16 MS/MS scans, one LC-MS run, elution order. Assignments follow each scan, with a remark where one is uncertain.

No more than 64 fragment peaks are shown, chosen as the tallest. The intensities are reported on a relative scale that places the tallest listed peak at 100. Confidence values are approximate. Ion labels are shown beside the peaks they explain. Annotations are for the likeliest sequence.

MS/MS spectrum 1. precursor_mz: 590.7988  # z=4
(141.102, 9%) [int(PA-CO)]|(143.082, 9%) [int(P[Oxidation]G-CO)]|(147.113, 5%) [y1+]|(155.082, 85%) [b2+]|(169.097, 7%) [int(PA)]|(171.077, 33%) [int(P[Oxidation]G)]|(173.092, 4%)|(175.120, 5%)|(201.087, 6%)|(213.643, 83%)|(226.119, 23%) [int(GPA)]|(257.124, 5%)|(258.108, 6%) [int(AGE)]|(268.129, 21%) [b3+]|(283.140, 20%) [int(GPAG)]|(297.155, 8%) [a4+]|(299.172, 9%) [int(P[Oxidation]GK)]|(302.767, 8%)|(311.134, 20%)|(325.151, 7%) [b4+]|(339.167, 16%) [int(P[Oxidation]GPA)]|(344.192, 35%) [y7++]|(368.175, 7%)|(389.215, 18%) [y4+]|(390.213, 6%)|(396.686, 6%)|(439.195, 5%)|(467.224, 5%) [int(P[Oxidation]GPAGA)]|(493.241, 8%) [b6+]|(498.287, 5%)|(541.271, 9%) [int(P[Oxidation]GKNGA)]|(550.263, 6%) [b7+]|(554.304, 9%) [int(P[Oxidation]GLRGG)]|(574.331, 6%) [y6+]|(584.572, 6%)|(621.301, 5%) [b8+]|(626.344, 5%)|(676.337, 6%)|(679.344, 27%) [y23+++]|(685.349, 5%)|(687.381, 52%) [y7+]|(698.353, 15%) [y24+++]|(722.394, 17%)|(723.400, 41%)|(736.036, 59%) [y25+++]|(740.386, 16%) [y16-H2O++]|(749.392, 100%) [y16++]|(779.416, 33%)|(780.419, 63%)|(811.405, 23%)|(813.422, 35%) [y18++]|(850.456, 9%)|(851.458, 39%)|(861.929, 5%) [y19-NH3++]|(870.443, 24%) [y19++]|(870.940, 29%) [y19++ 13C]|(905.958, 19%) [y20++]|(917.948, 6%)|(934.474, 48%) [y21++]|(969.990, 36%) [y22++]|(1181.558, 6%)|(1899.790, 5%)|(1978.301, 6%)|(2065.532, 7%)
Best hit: GPP[Oxidation]GPAGANGAP[Oxidation]GLRGGAGEP[Oxidation]GKNGAK (moderate)

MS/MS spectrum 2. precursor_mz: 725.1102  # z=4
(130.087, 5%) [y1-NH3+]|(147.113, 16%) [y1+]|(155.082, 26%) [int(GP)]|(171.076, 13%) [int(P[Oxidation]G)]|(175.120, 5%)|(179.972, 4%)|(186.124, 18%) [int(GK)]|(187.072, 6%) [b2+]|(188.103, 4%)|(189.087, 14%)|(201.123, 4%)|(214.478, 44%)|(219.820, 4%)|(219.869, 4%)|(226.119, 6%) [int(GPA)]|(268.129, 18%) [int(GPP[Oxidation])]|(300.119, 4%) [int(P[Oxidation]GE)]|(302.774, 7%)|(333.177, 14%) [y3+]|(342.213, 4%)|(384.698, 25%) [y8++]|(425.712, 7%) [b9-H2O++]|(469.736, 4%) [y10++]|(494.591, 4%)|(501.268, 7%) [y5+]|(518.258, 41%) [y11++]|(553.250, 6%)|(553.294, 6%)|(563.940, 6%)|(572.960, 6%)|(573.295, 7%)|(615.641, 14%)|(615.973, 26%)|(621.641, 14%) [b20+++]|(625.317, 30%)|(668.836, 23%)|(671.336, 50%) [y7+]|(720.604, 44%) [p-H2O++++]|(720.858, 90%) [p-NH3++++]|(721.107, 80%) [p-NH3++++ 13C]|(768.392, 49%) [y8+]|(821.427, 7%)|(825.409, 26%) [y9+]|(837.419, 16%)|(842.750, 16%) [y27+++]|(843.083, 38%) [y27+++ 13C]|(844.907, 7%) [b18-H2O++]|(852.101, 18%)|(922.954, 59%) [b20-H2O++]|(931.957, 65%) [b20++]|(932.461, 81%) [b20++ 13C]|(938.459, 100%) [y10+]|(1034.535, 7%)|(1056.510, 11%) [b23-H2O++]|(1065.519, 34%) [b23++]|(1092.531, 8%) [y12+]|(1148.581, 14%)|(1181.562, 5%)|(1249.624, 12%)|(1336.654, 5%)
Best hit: EGGKGPRGETGPAGRP[Oxidation]GEVGPP[Oxidation]GPP[Oxidation]GPAGEK (very weak)

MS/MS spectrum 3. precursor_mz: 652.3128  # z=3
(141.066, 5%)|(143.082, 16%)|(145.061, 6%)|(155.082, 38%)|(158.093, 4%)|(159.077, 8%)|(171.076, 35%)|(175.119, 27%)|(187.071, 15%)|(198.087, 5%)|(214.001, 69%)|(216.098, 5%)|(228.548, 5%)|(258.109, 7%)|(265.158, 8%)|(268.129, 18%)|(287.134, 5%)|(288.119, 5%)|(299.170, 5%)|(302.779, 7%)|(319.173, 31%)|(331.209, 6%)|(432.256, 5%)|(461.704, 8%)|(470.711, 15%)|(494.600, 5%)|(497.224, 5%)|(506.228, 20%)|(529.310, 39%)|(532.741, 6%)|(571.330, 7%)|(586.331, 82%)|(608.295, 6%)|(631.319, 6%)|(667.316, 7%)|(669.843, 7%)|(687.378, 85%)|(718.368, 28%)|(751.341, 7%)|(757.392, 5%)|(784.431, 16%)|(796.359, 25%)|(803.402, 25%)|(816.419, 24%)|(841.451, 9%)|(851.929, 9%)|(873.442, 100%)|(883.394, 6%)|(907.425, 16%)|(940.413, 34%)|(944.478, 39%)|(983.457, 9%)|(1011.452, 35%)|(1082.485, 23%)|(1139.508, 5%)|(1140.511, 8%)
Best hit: unknown

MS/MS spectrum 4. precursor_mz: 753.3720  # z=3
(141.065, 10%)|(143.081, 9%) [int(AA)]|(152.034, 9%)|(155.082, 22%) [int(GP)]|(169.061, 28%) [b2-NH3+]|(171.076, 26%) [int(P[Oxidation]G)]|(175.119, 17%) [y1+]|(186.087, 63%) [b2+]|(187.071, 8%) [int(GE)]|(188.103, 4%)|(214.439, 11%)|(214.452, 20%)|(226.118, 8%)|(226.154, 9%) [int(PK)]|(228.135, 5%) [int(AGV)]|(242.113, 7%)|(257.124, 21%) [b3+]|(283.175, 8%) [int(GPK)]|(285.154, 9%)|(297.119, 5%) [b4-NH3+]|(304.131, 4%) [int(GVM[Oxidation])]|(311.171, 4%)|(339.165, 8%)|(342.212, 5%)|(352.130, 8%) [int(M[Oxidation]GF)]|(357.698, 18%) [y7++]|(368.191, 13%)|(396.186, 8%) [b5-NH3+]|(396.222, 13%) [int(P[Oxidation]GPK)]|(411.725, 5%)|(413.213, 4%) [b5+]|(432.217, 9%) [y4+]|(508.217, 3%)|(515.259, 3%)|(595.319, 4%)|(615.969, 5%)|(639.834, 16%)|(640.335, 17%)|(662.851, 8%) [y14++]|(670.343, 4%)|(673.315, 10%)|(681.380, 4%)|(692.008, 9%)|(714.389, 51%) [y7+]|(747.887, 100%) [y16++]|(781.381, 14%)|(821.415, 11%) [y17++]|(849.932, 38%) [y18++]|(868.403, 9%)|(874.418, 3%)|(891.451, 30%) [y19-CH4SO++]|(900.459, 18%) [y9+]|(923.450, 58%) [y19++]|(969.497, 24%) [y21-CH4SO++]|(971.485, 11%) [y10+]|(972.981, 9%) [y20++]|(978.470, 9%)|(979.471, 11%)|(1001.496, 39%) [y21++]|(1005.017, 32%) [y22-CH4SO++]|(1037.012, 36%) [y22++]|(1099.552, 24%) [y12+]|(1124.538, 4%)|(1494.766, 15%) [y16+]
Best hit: GQAGVM[Oxidation]GFP[Oxidation]GPKGAAGEPGKAGER (moderate)

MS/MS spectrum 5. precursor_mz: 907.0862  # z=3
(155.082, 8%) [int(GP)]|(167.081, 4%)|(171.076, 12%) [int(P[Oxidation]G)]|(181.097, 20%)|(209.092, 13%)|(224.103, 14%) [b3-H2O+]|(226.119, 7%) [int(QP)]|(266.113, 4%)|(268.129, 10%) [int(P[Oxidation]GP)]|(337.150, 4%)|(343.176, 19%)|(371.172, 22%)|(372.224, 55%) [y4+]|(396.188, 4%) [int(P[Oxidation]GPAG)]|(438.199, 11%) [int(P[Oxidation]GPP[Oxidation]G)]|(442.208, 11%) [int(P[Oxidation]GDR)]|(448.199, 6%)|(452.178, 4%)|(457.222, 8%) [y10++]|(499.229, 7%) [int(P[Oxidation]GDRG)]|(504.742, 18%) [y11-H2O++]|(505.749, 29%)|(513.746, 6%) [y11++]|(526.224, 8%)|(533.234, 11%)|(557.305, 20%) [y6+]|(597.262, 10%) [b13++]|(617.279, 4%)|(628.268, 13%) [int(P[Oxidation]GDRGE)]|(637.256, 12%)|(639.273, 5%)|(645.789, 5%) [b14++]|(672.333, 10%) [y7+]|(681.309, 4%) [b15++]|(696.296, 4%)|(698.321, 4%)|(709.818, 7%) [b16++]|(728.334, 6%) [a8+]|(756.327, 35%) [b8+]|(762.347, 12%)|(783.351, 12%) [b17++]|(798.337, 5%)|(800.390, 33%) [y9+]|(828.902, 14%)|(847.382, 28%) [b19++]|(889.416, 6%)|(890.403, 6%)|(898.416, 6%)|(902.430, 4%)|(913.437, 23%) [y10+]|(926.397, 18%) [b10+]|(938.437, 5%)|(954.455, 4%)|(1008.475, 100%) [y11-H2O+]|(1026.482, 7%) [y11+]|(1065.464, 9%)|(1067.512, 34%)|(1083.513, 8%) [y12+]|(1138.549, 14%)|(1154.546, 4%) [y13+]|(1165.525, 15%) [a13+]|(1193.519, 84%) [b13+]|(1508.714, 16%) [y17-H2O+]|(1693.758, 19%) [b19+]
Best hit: GAP[Oxidation]GDRGEP[Oxidation]GPP[Oxidation]GPAGFAGP[Oxidation]P[Oxidation]GADGQPGAK (very weak)

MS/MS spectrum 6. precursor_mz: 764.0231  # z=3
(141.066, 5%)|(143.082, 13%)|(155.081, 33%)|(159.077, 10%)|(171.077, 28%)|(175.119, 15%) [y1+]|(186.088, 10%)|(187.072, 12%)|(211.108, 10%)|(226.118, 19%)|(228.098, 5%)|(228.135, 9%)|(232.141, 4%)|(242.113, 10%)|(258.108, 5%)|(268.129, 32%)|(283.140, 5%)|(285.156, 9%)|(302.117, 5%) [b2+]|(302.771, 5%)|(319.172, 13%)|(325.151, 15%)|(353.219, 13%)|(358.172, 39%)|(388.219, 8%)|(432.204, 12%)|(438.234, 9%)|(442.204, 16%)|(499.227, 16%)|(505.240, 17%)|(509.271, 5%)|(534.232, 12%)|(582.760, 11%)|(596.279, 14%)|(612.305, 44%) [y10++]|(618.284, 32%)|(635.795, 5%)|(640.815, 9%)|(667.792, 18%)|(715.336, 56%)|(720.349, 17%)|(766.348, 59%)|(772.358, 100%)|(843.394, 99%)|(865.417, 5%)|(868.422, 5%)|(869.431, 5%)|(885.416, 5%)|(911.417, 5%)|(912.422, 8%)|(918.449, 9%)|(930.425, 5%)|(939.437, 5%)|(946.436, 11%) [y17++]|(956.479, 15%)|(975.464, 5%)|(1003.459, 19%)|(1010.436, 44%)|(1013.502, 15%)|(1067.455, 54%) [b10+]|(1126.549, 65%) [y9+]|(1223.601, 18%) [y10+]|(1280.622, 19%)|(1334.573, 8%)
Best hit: WDPPENDGGVPISNYVVEM[Oxidation]R (very weak)

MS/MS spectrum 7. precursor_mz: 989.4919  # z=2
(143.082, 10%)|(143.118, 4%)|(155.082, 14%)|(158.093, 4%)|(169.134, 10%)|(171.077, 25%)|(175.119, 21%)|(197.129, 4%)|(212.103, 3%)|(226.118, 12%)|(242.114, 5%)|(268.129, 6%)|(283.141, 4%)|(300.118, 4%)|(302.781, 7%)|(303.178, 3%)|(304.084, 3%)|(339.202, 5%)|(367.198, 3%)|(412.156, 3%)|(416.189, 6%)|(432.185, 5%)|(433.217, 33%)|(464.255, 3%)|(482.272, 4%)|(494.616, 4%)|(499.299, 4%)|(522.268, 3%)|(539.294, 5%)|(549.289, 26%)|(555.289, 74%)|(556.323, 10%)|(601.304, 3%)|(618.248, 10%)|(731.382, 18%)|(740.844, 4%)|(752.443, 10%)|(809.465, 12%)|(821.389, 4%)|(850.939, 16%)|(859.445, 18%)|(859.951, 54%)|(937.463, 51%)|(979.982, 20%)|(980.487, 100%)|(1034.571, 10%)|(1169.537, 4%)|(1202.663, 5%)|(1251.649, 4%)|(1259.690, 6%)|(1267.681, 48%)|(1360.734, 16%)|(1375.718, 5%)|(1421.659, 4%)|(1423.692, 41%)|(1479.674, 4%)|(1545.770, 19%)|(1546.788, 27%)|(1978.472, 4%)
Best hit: unknown

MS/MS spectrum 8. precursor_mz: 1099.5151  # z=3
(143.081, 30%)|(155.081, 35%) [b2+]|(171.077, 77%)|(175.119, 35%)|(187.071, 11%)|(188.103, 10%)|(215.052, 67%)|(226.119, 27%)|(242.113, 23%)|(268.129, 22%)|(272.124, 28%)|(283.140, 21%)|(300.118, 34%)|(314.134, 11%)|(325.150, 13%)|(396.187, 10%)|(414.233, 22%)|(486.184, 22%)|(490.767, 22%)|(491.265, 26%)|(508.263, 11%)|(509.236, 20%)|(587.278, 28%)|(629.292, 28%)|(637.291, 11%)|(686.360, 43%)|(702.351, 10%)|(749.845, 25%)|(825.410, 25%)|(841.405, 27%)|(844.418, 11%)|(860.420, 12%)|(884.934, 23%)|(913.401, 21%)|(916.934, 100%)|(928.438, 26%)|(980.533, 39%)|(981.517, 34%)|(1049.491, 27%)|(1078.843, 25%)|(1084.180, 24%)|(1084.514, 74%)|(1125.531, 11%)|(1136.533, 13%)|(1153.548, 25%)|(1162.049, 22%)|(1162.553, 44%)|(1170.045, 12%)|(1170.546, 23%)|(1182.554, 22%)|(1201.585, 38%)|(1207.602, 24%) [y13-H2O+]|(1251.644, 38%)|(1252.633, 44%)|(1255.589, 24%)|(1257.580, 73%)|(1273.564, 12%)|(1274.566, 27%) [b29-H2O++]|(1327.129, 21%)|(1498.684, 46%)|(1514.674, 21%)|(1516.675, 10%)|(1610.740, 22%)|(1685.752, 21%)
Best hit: GPTGDDGPKGN[Deamidated]PGPVGFPGDPGPPGEGGPRGQDGAK (very weak) or GPTGDDGPKGNPGPVGFPGDPGPPGEGGPRGQDGAK with an M+1 precursor (very weak) or MAAQGYGYYRTVIFSAMFGGYSLYYFNR (very weak) or GPTGDDGPKGNPGPVGFPGDPGPPGEGGPRGQ[Deamidated]DGAK (very weak)

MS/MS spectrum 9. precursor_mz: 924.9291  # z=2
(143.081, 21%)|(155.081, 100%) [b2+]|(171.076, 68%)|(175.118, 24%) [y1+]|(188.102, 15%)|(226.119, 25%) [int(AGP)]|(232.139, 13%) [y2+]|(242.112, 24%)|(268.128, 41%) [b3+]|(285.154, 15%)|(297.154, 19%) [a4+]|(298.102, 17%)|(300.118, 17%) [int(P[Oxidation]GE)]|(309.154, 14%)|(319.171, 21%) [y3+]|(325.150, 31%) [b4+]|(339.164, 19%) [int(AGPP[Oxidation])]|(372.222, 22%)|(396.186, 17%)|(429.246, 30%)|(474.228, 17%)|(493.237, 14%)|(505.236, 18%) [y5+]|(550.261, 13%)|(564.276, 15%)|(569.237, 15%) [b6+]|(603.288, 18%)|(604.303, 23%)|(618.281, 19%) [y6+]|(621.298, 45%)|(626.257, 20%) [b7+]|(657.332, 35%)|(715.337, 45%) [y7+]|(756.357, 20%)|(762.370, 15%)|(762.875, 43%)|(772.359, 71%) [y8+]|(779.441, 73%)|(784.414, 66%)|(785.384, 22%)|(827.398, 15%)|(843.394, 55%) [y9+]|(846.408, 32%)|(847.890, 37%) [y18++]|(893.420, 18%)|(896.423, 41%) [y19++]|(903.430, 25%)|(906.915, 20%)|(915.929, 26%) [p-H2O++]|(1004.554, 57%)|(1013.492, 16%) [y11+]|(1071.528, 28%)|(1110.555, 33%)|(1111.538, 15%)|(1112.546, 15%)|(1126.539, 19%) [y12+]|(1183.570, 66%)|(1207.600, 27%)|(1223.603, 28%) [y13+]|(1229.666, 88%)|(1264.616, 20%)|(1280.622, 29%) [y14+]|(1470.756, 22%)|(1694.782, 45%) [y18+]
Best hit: GPP[Oxidation]GPM[Oxidation]GPP[Oxidation]GLAGPP[Oxidation]GESGR (weak) or GPP[Oxidation]GP[Oxidation]MGPP[Oxidation]GLAGPP[Oxidation]GESGR (very weak) or GPP[Oxidation]GPM[Oxidation]GP[Oxidation]PGLAGPP[Oxidation]GESGR (very weak)
The peaks do not settle the modification site.

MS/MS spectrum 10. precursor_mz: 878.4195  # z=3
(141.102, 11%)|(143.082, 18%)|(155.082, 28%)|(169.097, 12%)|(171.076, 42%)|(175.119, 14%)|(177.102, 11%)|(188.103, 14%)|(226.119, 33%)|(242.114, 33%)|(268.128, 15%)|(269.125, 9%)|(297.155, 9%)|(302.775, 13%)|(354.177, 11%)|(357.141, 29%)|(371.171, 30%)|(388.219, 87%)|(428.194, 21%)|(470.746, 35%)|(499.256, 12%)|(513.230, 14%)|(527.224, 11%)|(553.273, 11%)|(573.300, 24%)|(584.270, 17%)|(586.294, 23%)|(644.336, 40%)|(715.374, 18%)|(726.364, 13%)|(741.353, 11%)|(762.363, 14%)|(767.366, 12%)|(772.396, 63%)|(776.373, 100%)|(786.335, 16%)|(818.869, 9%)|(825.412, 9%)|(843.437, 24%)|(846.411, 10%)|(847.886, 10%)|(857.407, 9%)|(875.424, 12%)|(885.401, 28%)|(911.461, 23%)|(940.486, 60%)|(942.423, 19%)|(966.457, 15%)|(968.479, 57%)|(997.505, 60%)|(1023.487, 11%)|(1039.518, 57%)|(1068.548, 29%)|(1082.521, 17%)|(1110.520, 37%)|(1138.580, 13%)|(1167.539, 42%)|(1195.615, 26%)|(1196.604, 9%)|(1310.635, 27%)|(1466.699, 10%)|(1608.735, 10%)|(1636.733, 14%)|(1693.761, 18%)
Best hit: no peptide assigned

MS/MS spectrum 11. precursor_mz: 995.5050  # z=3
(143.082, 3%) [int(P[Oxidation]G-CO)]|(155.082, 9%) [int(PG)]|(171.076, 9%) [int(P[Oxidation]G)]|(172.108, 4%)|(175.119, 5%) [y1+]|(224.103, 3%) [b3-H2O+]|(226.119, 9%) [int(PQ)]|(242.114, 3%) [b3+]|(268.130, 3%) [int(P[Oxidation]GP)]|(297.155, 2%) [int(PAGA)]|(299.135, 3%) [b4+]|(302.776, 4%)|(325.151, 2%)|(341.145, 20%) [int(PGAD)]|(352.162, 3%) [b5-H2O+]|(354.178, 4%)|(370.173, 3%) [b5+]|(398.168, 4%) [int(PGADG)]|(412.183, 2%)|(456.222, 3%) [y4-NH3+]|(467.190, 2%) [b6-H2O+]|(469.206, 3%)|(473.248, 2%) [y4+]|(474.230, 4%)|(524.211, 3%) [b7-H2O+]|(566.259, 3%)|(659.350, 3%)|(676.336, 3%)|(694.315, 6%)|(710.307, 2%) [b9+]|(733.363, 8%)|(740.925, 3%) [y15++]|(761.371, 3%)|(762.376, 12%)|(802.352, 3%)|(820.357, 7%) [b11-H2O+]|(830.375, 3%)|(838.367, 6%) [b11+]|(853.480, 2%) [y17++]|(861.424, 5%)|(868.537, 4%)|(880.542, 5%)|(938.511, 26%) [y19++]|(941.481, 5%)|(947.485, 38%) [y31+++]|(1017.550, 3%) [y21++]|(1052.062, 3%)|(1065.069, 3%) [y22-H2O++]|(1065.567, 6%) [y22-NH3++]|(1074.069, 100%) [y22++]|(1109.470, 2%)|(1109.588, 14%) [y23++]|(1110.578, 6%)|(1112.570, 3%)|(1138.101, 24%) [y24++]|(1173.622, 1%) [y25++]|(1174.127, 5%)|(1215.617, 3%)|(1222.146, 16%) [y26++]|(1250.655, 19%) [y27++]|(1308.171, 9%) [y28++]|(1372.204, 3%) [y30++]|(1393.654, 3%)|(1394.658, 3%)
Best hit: GSPGADGPAGAP[Oxidation]GTP[Oxidation]GPQGIAGQRGVVGLP[Oxidation]GQR (weak)

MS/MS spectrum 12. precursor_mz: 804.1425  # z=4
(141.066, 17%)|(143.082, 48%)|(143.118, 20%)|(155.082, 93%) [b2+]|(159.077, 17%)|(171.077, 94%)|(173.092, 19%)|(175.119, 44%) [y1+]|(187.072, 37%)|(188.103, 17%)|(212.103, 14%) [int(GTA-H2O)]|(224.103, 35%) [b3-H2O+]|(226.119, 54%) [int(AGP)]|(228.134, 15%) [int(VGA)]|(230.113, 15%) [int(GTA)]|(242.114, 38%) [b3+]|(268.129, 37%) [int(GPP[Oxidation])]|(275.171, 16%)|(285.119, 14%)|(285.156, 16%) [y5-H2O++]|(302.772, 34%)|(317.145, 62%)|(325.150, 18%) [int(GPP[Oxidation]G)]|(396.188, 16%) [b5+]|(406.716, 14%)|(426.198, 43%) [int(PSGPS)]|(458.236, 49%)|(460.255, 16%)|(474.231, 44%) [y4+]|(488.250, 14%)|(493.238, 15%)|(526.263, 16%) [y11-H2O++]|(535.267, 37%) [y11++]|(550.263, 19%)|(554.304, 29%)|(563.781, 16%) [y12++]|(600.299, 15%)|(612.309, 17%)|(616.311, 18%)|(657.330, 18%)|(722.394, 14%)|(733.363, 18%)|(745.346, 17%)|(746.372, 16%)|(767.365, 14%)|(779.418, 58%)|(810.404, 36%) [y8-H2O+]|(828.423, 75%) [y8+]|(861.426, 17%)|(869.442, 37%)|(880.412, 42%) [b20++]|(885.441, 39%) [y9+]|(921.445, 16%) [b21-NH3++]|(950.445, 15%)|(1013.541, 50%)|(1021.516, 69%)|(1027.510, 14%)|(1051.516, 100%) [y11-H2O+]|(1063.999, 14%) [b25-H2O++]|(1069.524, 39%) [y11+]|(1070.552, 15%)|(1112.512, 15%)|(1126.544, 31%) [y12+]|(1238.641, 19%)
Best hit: GPSGPP[Oxidation]GPDGNKGEP[Oxidation]GVVGAVGTAGPSGPSGLP[Oxidation]GER (very weak) or GPSGPPGP[Oxidation]DGNKGEP[Oxidation]GVVGAVGTAGPSGPSGLP[Oxidation]GER (very weak)
The peaks do not settle the modification site.

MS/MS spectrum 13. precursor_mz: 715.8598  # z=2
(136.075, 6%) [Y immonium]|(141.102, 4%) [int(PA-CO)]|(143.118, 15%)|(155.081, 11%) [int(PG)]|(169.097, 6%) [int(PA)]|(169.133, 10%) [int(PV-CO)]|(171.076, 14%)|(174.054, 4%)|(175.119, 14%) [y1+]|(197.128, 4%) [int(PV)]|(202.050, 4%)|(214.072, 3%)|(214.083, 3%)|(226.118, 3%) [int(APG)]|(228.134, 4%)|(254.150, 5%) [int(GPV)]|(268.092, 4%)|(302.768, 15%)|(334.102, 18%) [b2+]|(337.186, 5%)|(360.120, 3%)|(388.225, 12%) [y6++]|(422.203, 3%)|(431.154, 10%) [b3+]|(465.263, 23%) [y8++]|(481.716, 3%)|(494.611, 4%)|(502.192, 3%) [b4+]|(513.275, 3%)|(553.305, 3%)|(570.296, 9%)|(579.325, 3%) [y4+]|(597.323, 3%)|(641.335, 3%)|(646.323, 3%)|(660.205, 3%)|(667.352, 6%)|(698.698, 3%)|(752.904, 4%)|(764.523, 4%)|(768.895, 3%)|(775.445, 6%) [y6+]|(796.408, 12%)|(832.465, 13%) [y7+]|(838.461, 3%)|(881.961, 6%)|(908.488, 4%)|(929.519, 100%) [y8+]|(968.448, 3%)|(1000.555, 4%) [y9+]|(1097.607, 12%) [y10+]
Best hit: W[Dioxidation]DPAPGPVLQYR (strong)
Modifications: dioxidation on W1 | Error: +4.2 ppm | Organism: Homo sapiens

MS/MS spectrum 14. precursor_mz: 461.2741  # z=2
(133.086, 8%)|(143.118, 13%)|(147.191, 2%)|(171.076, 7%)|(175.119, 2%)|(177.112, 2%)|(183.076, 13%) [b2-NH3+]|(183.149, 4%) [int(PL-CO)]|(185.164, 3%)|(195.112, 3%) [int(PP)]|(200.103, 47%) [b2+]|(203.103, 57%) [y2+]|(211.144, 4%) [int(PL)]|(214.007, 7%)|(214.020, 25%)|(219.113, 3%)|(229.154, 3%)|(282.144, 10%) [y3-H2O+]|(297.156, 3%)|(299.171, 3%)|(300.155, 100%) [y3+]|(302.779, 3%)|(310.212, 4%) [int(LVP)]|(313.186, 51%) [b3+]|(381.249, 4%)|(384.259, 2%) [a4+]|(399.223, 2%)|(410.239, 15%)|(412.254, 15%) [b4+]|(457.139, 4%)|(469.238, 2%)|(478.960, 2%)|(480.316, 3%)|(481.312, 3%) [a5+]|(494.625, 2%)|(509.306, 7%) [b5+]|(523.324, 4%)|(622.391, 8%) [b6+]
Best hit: AQLVPLPPS (very strong)
Modifications: none | Error: +0.6 ppm | Organism: Homo sapiens

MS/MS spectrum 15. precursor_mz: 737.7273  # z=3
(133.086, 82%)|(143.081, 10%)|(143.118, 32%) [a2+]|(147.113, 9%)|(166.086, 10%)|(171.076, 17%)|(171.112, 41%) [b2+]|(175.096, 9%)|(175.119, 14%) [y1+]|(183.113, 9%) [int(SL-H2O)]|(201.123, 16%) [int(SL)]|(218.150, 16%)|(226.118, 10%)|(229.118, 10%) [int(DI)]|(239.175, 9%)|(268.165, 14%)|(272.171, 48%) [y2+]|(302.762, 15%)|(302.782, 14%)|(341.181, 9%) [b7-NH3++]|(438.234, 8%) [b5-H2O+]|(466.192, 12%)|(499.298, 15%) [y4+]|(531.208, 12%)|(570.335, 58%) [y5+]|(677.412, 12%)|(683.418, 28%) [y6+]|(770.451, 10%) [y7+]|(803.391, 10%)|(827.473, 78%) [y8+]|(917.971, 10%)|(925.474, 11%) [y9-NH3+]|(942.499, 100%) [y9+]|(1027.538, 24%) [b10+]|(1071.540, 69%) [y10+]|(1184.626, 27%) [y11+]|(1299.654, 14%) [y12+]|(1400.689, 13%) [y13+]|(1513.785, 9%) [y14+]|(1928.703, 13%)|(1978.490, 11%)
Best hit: LGLGN[Deamidated]NKITDIEN[Deamidated]GSLANIPR (weak) or LGLGNN[Deamidated]KITDIEN[Deamidated]GSLANIPR (weak)
The peaks do not settle the modification site.
Organism: Homo sapiens

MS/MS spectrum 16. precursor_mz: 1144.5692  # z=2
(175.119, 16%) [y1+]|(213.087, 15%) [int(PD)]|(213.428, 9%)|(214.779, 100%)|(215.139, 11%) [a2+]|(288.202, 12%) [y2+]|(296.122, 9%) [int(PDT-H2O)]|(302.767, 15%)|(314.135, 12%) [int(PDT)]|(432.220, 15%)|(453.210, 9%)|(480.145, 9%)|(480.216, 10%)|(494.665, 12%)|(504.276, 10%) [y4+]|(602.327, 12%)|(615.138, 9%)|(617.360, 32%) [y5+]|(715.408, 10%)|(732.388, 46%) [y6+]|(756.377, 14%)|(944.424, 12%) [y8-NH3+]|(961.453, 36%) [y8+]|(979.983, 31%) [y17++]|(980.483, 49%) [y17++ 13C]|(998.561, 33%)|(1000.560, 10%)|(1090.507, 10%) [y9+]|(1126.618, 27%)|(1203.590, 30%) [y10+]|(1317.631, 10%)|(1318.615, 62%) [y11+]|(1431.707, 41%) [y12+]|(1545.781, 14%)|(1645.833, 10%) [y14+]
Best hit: EISPDTTLLDLQ[Deamidated]NN[Deamidated]DISELR (strong) or EISPDTTLLDLQ[Deamidated]N[Deamidated]NDISELR (very weak)
The peaks do not settle the modification site.
Modifications: deamidation on Q12 and deamidation on N14 | Error: +7.5 ppm | Organism: Homo sapiens

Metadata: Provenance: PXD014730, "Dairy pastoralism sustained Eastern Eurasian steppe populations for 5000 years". Species sampled: Homo sapiens. Ancient dental calculus from individuals at archaeological sites in the Eastern Eurasian steppe was analysed by shotgun proteomics to detect dietary milk proteins. The aim was to date the onset of ruminant and horse dairying across about 5000 years. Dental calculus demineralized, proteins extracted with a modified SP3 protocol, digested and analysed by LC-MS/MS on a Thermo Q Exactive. The sample: material: dental calculus; extract: demineralized, SP3 protein extraction. Proteolytic enzyme: trypsin. Instrument | Q Exactive.